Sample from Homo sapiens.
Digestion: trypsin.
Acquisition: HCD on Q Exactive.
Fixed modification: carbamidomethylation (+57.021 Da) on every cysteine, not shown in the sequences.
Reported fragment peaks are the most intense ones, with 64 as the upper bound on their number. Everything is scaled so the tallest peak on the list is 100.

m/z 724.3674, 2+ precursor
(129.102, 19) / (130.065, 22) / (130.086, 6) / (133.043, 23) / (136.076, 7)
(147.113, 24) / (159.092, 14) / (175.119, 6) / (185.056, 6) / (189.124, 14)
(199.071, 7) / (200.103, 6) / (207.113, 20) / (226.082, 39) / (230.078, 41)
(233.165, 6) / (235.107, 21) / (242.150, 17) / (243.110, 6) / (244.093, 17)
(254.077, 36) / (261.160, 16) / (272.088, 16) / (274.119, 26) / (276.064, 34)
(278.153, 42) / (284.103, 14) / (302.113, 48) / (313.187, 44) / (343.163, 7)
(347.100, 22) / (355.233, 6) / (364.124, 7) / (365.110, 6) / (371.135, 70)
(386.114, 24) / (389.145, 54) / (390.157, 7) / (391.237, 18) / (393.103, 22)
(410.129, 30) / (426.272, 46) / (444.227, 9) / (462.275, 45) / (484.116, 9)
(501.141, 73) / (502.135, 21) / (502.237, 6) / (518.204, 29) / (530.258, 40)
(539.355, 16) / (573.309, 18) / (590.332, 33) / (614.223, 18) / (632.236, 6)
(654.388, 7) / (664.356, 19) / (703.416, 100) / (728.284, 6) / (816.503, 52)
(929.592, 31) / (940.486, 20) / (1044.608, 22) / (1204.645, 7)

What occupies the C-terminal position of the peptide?
That is lysine (K).

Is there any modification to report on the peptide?
The answer is no.

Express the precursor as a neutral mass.
Neutral mass: 1446.720 Da; formula: (m/z − 1.00728) × 2.

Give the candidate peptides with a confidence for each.
ENCDLIIQAIMK
Est. probability: 99%

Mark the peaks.
129.10: y1-H2O | 130.09: y1-NH3 | 133.04: C(cam) immonium | 147.11: y1 | 226.08: b2-H2O | 244.09: b2 | 278.15: y2 | 313.19: internal-IQA | 355.23: internal-IIQ | 386.11: b3-H2O | 391.24: y3 | 426.27: internal-IIQA | 444.23: internal-QAIM | 462.28: y4 | 501.14: b4-H2O | 573.31: y5-NH3 | 590.33: y5 | 614.22: b5-H2O | 632.24: b5 | 703.42: y6 | 728.28: b6-NH3 | 816.50: y7 | 929.59: y8 | 1044.61: y9 | 1204.65: y10